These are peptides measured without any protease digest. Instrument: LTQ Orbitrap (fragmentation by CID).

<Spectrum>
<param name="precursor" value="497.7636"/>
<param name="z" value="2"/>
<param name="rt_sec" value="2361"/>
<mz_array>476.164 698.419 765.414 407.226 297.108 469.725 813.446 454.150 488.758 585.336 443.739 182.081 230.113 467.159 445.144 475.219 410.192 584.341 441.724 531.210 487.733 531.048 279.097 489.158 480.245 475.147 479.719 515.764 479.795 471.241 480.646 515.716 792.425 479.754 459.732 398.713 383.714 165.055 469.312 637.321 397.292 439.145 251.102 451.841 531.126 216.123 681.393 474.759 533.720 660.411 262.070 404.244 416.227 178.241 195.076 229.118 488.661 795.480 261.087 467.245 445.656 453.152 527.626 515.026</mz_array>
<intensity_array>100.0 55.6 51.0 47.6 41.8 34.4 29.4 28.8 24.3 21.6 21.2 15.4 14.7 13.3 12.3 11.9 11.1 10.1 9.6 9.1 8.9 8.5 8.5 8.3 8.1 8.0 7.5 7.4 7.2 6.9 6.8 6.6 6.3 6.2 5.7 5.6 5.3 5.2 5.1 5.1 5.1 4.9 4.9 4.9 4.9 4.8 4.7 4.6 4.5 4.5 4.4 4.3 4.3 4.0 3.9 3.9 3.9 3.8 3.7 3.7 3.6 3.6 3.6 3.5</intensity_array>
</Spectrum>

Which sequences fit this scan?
{"TQKQVLDY": "98%"}

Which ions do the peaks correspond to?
{"b6": 698.42, "y6": 765.41, "b7++": 407.23, "y2": 297.11, "b7": 813.45, "precursor-H2O++": 488.76, "b5": 585.34, "y1": 182.08, "b2": 230.11, "y3": 410.19, "y2-H2O": 279.10, "b7-NH3++": 398.71, "KQVL internal": 469.31, "y5": 637.32, "b6-NH3": 681.39, "LD internal": 229.12}